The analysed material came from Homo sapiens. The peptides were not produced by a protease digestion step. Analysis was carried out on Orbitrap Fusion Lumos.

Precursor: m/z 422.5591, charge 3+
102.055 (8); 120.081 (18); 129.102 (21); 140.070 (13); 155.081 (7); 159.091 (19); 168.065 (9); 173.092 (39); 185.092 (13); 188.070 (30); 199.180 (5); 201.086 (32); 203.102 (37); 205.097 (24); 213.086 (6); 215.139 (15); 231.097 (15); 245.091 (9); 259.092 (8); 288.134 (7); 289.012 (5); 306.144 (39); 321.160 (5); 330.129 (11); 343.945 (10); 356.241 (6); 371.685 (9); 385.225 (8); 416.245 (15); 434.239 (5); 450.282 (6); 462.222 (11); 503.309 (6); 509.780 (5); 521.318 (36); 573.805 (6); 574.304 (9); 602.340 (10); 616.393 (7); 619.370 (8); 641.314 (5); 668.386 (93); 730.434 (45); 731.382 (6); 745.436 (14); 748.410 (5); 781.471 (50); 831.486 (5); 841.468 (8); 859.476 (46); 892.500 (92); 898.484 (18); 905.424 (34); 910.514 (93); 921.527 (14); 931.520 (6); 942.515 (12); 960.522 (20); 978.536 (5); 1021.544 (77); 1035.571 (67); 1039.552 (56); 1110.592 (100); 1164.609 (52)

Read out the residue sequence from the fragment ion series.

The precursor's neutral mass is 1264.655 Da, given m/z 422.5591 and charge 3+.

y ladder, read from the C-terminal end, beginning with water plus a proton (19.018):
y1 205.097: +186.079 = W
y2 306.144: +101.047 = T
y3 434.239: +128.095 = K
y? 921.527: +487.288 = residues not identified by this step
y? 1035.571: +114.044 = N
y? 1164.609: +129.038 = E
Spacing between the final y ion and MH+: 101.05 = T

b series from the N-terminal end, starting value H+ (1.007):
b2 231.097: +230.090 = a gap that could be E + T, or M + V
b? 960.522: +729.425 = residues not identified by this step
Last b ion to whole peptide (MH+, less water): 287.13 = a gap that could be M + R, or T + W

That gives TEN<gap 487.288>KTW; these steps do not settle the rest.

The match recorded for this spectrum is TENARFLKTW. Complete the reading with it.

Gap 487.288 -> ARFL (487.291)
Peptide mass: 1264.656 Da (calculated).

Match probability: 0.99
Fragment annotation:
m/z 205.097: y1
m/z 306.144: y2
m/z 434.239: y3
m/z 921.527: y7
m/z 1035.571: y8
m/z 1164.609: y9
m/z 231.097: b2
m/z 960.522: b8
m/z 288.134: y2-H2O
m/z 509.780: y8-NH3++
m/z 573.805: y9-H2O++
m/z 213.086: b2-H2O
m/z 942.515: b8-H2O
m/z 203.102: a2
m/z 102.055: E immonium
m/z 120.081: F immonium
m/z 159.091: W immonium